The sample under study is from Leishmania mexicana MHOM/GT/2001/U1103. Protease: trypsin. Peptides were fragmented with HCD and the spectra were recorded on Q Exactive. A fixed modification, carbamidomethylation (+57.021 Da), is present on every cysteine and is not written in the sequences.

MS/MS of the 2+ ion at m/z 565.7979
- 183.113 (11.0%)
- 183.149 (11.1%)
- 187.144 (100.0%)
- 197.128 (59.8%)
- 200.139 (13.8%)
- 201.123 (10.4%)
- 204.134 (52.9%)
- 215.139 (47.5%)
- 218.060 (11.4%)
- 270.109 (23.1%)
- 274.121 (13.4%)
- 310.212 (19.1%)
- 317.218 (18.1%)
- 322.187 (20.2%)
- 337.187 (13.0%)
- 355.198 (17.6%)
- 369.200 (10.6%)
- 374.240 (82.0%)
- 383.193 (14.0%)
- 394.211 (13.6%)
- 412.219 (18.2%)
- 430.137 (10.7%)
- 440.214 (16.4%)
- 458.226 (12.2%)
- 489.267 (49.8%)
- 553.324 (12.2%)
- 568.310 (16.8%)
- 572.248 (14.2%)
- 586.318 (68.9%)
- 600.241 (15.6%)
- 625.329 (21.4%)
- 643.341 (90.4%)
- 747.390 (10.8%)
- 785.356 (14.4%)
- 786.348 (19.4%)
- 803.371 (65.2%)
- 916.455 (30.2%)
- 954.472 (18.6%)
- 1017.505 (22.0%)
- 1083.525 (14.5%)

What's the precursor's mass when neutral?
Result 1129.581 Da; calc: (m/z − 1.00728) × 2.

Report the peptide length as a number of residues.
The peptide is 11 residues long.

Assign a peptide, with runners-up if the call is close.
ITLCGPN(deam)GIGK
Estimated confidence: 99%

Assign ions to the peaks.
187.144 a2 | 197.128 b2-H2O | 204.134 y2 | 215.139 b2 | 218.060 int(CG) | 270.109 int(GPN(deam)) | 274.121 int(LC) | 310.212 b3-H2O | 317.218 y3 | 374.240 y4 | 383.193 int(PN(deam)GI) | 430.137 int(CGPN(deam)) | 440.214 int(PN(deam)GIG) | 489.267 y5 | 586.318 y6 | 643.341 y7 | 786.348 y8-NH3 | 803.371 y8 | 916.455 y9 | 1017.505 y10